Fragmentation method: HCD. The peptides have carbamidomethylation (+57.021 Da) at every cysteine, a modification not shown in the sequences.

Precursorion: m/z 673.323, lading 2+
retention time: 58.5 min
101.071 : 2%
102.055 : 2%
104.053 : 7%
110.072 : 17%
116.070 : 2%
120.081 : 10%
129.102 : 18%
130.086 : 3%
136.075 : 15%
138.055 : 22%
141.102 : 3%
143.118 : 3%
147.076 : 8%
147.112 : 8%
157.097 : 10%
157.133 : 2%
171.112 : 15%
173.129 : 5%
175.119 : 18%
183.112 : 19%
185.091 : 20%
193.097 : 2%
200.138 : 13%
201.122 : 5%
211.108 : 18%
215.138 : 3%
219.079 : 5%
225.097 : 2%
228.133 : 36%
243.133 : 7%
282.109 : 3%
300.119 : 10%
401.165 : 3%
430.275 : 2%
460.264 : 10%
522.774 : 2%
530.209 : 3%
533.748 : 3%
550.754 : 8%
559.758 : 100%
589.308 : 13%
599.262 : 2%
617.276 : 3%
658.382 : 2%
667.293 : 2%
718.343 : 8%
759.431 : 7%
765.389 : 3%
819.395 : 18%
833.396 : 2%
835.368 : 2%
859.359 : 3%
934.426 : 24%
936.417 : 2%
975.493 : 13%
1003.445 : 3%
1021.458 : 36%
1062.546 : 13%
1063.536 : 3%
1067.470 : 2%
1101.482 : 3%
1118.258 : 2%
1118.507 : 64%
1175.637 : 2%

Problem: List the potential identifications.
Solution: LNPSDTEEWVR (99%)

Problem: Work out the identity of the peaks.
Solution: 102.055 -> imm(E), 157.097 -> internal-PS-CO, 175.119 -> y_1, 185.091 -> internal-PS, 200.138 -> a_2, 211.108 -> b_2-NH3, 228.133 -> b_2, 282.109 -> internal-PSD-H2O, 300.119 -> internal-PSD, 401.165 -> internal-PSDT, 460.264 -> y_3, 530.209 -> internal-PSDTE, 550.754 -> y_9-H2O++, 559.758 -> y_9++, 589.308 -> y_4, 718.343 -> y_5, 819.395 -> y_6, 934.426 -> y_7, 1003.445 -> y_8-H2O, 1021.458 -> y_8, 1101.482 -> y_9-NH3, 1118.507 -> y_9

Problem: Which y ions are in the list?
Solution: y1, y3, y4, y5, y6, y7, y8 and y9.

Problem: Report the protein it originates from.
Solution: General transcription factor 3C polypeptide 3 (GTF3C3, Q9Y5Q9), residues 212 to 222.